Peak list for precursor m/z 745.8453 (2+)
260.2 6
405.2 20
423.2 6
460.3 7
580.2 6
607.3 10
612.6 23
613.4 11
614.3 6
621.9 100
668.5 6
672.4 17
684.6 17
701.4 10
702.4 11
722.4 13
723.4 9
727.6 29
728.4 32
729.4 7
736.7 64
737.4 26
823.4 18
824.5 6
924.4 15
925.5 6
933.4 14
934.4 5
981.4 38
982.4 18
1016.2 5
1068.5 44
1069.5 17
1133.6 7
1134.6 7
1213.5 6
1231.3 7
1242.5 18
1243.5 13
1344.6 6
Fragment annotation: y2 at 260.2, y4 at 460.3, y5 at 607.3, y6 at 722.4, y7 at 823.4, y8 at 924.4, y9 at 981.4, y10 at 1068.5, y11 at 1242.5, y11++ at 621.9, y12++ at 672.4, b3 at 423.2, b11 at 1231.3, b12 at 1344.6, b3-H2O at 405.2, b11-H2O at 1213.5, precursor-H2O++ at 736.7, y7 13C at 824.5, y8 13C at 925.5, y9 13C at 982.4, y10 13C at 1069.5, y11 13C at 1243.5
Likeliest peptide: FTC(+71.04)SGTTDFAEIK
Estimated confidence: 0.90
Next best: none in contention
Modifications: propionamide on C3; Chemical formula: C65H99N15O23S; Error: +0.1 ppm; Precursor neutral mass: 1489.676 Da

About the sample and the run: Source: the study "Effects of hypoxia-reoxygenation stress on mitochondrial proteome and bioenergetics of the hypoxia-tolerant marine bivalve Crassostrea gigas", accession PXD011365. The sample comes from Magallana gigas. Proteolytic enzyme: trypsin. Fragment m/z values are accurate only to about 0.5.